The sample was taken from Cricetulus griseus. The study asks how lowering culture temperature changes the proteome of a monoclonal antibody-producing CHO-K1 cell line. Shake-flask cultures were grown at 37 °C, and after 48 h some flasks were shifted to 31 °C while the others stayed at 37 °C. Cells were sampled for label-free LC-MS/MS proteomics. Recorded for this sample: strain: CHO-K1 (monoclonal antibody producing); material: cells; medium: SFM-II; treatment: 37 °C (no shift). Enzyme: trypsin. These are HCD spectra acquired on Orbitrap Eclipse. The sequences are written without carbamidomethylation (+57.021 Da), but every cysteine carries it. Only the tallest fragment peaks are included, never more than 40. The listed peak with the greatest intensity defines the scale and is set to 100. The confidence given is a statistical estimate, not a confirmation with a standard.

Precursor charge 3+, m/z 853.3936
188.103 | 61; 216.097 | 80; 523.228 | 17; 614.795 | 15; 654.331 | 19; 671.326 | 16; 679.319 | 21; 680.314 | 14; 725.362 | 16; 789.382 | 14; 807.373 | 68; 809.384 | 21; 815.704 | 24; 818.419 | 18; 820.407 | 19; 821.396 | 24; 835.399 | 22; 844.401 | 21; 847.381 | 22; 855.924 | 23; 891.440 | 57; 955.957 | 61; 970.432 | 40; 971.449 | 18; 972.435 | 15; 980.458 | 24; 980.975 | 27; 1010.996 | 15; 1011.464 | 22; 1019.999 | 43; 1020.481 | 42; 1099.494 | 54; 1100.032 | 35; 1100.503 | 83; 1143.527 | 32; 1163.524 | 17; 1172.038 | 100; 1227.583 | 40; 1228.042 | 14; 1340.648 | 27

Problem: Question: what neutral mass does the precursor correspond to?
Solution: Result 2557.159 Da; calc: (m/z − 1.00728) × 3.

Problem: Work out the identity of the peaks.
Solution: 523.228: y4; 679.319: y6; 807.373: y8; 970.432: y9; 1099.494: y10; 1227.583: y11; 1340.648: y12; 820.407: y15++; 855.924: y16++; 891.440: y17++; 955.957: y18++; 1019.999: y19++; 1100.032: y20++; 1143.527: y21++; 1172.038: y22++; 216.097: b2; 789.382: y8-H2O; 1010.996: y19-H2O++; 1011.464: y19-NH3++; 1163.524: y22-NH3++; 188.103: a2; 847.381: parent-H2O+++

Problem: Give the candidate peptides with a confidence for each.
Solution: NTGSCQEAAAEVLKEYGAGVCSTR
Posterior probability: 99%